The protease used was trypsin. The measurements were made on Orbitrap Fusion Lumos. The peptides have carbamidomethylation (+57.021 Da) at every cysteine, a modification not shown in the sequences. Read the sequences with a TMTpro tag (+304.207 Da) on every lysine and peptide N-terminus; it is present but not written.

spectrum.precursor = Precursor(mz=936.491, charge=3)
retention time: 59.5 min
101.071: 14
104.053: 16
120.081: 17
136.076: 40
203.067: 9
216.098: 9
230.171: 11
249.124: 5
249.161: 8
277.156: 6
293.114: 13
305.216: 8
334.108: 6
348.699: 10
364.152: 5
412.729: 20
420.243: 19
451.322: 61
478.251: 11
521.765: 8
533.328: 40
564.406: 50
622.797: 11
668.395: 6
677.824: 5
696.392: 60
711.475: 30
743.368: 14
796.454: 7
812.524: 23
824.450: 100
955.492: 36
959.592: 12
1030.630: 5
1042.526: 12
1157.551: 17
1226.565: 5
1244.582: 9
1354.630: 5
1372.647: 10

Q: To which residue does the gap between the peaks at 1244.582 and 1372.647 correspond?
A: Measured gap 128.065 versus residue mass 128.059: a match to glutamine (Q).

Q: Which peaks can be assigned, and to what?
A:
mz,ion
101.071,imm(Q)
104.053,imm(M)
120.081,imm(F)
136.076,imm(Y)
203.067,internal-SD
216.098,internal-SQ
249.124,internal-FT
249.161,internal-LY-CO
277.156,internal-LY
293.114,internal-YE
305.216,intact tag
334.108,internal-MSD
364.152,internal-YEA
420.243,b1
451.322,y1
533.328,b2
564.406,y2
668.395,a3
696.392,b3
711.475,y3
796.454,a4
812.524,y4
824.450,b4
955.492,b5
959.592,y5
1030.630,y6
1042.526,b6
1157.551,b7
1226.565,b8-H2O
1244.582,b8
1354.630,b9-H2O
1372.647,b9

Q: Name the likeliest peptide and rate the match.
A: DLYQMSDSQLYEAFTFLK, almost certain, 99%

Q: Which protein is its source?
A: Dihydropyrimidinase-related protein 1 (Crmp1, P97427), residues 172 to 189.

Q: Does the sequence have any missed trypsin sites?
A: No missed sites.

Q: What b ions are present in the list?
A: b1, b2, b3, b4, b5, b6, b7, b8 and b9.